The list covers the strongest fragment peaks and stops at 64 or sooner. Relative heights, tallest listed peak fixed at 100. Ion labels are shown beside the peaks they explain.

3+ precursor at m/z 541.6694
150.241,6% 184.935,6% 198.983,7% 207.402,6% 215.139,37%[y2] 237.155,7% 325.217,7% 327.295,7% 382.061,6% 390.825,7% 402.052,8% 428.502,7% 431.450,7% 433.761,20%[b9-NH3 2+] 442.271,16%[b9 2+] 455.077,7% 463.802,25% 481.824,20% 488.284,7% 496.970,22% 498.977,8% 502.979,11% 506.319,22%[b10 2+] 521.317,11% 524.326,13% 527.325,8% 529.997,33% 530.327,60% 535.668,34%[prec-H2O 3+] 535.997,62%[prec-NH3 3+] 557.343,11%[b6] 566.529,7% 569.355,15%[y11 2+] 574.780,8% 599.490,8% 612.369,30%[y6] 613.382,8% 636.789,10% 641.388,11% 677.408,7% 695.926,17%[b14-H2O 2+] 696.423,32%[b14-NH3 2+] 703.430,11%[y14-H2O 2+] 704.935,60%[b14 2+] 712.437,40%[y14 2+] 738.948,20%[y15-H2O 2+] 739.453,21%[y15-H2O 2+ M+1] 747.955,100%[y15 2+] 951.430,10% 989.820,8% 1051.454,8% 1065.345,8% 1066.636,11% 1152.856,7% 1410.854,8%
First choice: KAASKAPTKKPKATPV
Conf.: high, 90%
Other contenders: none close
Molecular formula: C73H131N21O20
Intensity explained: 56%
Cleavages seen: 7 of 15
Protein match: Histone H1.0 (H1-0, P07305)
Neutral mass: 1621.986 Da

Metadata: Source species: Homo sapiens. The sample: material: peripheral blood mononuclear cells; clinical group: acute myeloid leukemia; extract: HLA-bound peptides (immunoprecipitation). The analysis was done without digesting the sample with a protease. Fragmentation mode: CID.